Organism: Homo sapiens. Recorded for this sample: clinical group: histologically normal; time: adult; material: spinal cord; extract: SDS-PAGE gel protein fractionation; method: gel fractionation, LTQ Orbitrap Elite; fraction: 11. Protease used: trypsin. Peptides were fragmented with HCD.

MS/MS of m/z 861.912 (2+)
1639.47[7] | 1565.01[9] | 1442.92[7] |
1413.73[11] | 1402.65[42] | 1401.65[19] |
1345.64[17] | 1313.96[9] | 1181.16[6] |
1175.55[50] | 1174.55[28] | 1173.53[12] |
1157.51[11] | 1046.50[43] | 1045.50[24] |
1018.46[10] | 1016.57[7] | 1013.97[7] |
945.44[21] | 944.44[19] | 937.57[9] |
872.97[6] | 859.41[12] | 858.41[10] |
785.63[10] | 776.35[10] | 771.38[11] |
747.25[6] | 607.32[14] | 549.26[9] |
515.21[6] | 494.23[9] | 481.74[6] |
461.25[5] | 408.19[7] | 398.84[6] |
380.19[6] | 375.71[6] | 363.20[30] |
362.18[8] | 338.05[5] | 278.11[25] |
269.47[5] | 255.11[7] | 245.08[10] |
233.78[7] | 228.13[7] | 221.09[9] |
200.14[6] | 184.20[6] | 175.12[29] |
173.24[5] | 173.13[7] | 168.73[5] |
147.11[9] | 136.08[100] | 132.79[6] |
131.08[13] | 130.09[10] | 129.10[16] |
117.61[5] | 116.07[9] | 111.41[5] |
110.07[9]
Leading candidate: SAYGGLQTSSYLMSTR with an M+1 precursor (85%) / anything else (15%)
Mods: none
Protein's organism: Homo sapiens
Measured neutral mass: 1721.809 Da (M+1 peak)
Fragment assignments: 131.08 a2, 136.08 imm(Y), 175.12 y1, 228.13 internal GGL, 278.11 internal YGG, 363.20 y3, 494.23 y4, 549.26 b6, 607.32 y5, 944.44 y8, 945.44 y8 13C, 1045.50 y9, 1046.50 y9 13C, 1173.53 y10